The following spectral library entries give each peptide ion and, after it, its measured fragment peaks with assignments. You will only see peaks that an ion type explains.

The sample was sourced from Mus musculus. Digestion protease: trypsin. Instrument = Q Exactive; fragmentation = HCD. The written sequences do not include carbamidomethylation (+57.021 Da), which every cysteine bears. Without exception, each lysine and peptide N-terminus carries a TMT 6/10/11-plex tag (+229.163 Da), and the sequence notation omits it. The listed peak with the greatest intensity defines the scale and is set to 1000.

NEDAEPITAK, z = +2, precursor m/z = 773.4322
* mz[102.055] = 56 "imm. E"
* mz[230.170] = 1000 "intact tag"
* mz[344.214] = 87 "b1"
* mz[376.275] = 484 "y1"
* mz[445.260] = 67 "a2"
* mz[447.314] = 222 "y2"
* mz[473.256] = 166 "b2"
* mz[548.360] = 267 "y3"
* mz[588.283] = 689 "b3"
* mz[659.320] = 164 "b4"
* mz[758.498] = 341 "y5"
* mz[760.370] = 138 "a5"
* mz[764.918] = 70 "precursor-NH3++"
* mz[788.365] = 265 "b5"
* mz[885.414] = 56 "b6"
* mz[958.579] = 64 "y7"
* mz[998.504] = 52 "b7"
Reliability: 99%

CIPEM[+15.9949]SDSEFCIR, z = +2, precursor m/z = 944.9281
* mz[120.081] = 55 "imm. F"
* mz[175.119] = 165 "y1"
* mz[230.170] = 482 "intact tag"
* mz[362.206] = 389 "a1"
* mz[390.201] = 1000 "b1"
* mz[475.291] = 257 "a2"
* mz[503.286] = 285 "b2"
* mz[595.303] = 120 "y4"
* mz[701.385] = 38 "a4"
* mz[729.379] = 51 "b4"
* mz[811.377] = 203 "y6"
* mz[912.927] = 125 "precursor-CH4SO++"
* mz[913.429] = 190 "precursor-CH4SO++ iso1"
* mz[1014.473] = 46 "b7-CH4SO"
* mz[1096.473] = 38 "y9-CH4SO"
* mz[1322.569] = 155 "y11-CH4SO"
* mz[1323.573] = 159 "y11-CH4SO iso1"
Reliability: 99%